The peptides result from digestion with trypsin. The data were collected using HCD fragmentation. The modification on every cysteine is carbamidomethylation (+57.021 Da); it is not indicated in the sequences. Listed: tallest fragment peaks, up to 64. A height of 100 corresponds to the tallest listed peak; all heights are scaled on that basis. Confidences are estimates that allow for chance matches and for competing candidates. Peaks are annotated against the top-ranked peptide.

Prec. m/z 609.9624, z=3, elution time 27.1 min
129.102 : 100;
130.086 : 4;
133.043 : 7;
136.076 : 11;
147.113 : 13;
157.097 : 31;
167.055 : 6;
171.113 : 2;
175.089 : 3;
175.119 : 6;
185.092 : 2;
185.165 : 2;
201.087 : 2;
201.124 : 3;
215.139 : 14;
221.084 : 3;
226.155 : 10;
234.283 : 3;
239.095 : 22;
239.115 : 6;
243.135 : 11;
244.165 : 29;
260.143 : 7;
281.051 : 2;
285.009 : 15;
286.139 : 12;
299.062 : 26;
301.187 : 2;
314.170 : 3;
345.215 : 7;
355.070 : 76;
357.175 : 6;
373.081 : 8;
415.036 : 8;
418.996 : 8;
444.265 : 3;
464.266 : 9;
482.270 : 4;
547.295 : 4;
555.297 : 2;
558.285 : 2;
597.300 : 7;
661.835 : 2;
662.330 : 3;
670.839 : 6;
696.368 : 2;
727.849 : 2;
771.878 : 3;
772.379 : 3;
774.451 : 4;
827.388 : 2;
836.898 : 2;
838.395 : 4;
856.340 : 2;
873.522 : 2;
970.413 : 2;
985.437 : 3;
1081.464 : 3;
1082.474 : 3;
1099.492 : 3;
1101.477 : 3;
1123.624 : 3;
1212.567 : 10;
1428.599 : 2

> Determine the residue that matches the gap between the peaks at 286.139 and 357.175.
A gap of 71.036 fits alanine (A), residue mass 71.037.

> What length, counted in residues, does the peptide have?
15 residues long.

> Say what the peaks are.
- 147.113: y1 +K
- 244.165: y2 +P
- 345.215: y3 +T
- 482.270: y4 +H
- 597.300: y5 +D
- 696.368: y6 +V
- 985.437: y8 +EC
- 1099.492: y9 +N
- 1212.567: y10 +L
- 670.839: y11^2 +K
- 771.878: y13^2 +AM
- 157.097: b1 +(carb)-L
- 286.139: b2 +E
- 357.175: b3 +A
- 130.086: y1-NH3
- 226.155: y2-H2O
- 464.266: y4-H2O
- 838.395: y7-H2O
- 1081.464: y9-H2O
- 1082.474: y9-NH3
- 661.835: y11-H2O^2
- 662.330: y11-NH3^2
- 727.849: y12-NH3^2
- 827.388: y14-H2O^2
- 129.102: a1
- 201.087: EA internal
- 239.115: HT internal
- 260.143: MK internal
- 444.265: AMKL internal
- 133.043: Imm-C(cam)
- 772.379: y13^2 13C

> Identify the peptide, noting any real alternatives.
(carb)-LEAMKLNECVDHTPK (0.99)

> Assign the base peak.
m/z 129.102: a1, the first residue (L), charge 1+, minus CO.